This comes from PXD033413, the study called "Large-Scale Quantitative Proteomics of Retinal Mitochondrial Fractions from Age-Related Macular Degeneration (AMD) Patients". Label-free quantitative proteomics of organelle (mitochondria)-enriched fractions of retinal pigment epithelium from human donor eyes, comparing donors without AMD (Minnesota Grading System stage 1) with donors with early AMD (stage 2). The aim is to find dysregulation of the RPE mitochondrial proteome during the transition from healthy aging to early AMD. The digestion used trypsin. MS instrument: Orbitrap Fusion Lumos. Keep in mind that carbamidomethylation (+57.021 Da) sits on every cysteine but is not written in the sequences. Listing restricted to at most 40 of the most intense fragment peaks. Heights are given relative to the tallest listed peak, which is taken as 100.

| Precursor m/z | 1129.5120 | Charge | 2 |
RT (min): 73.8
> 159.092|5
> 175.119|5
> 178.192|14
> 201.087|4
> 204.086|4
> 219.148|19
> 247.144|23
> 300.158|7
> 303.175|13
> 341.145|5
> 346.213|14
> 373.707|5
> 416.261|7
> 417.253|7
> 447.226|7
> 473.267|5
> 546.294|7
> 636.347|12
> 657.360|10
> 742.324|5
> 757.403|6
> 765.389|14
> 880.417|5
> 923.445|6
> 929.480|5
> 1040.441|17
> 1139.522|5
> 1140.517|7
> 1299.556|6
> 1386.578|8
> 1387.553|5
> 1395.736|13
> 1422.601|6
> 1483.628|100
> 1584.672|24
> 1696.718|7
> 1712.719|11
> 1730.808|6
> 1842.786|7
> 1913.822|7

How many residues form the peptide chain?
20 residues.

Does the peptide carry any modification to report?
Negative.

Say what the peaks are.
175.119: y1 +R, 303.175: y3 +GA, 416.261: y4 +I, 636.347: y6 +GY, 765.389: y7 +E, 880.417: y8 +D, 1040.441: y9 +C, 1139.522: y10 +V, 1299.556: y11 +C, 1386.578: y12 +S, 1483.628: y13 +P, 742.324: y13++, 1584.672: y14 +T, 1712.719: y15 +Q, 247.144: b2 +FV, 346.213: b3 +V, 417.253: b4 +A, 546.294: b5 +E, 1842.786: b16, 219.148: a2, 201.087: int AE, 300.158: int VAE, 1140.517: y10 iso1

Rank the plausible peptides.
FVVAEQTPSCVCDEGYIGAR
Est. probability: 99%

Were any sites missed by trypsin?
No, none.

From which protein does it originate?
Probetacellulin (BTC, P35070), residues 84 to 103.

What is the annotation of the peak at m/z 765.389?
The signal at m/z 765.389 corresponds to y7, namely the last 7 residues (EGYIGAR), charge 1+.

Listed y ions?
y1, y3, y4, y6, y7, y8, y9, y10, y11, y12, y13, y14 and y15.